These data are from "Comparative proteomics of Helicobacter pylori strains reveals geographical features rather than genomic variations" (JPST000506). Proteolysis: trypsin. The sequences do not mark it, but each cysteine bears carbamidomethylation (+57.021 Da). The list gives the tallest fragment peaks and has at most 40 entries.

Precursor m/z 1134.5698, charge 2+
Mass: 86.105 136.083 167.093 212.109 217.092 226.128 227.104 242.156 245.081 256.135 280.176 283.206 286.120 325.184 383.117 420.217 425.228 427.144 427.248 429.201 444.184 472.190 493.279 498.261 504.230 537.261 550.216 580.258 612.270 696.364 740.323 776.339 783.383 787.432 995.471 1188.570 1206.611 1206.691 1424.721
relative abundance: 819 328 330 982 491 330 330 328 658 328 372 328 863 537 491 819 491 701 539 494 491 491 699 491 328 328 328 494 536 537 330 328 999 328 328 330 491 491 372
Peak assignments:
  420.217 y4
  696.364 y6
  783.383 y7
  1206.611 y11
  1424.721 y13
  245.081 b2
  325.184 internal-PNL
Top candidate: DESSAILQAFPNLVSYIEGSK (highly likely)
PTMs: none
Calculated monoisotopic mass: 2267.1321 Da
Error: -3.1 ppm
Bonds covered: 6 of 20
From protein: Bifunctional enzyme IspD/IspF (ispDF, A0AAE7ASN1)
Location: 203-223
Precursor neutral mass: 2267.125 Da